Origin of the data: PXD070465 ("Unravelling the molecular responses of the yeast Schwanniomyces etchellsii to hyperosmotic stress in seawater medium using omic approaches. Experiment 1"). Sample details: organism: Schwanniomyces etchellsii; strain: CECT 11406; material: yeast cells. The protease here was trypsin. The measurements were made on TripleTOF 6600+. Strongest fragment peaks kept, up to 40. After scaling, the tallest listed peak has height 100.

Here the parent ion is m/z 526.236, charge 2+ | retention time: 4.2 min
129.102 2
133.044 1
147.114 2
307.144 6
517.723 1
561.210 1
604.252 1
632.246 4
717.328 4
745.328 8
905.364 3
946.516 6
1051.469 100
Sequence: RDC[Carbamidomethyl]EAIC[Carbamidomethyl]K
Conf.: near certain
Mods: carbamidomethylation on C3 and carbamidomethylation on C7 | Elemental formula: C40H70N14O15S2 | Theoretical neutral mass: 1050.4587 Da | Bond coverage: 4 of 7 | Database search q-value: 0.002 | Observed mass: 1050.457 Da | Order not fixed by the main ion series: R1-E4
Labelled peaks:
* 129.10 = y1-H2O
* 133.04 = Imm-C(cam)
* 147.11 = y1
* 307.14 = y2
* 517.72 = precursor-NH3²⁺
* 561.21 = b4
* 604.25 = a5
* 632.25 = b5
* 745.33 = b6
* 905.36 = b7
* 1051.47 = precursor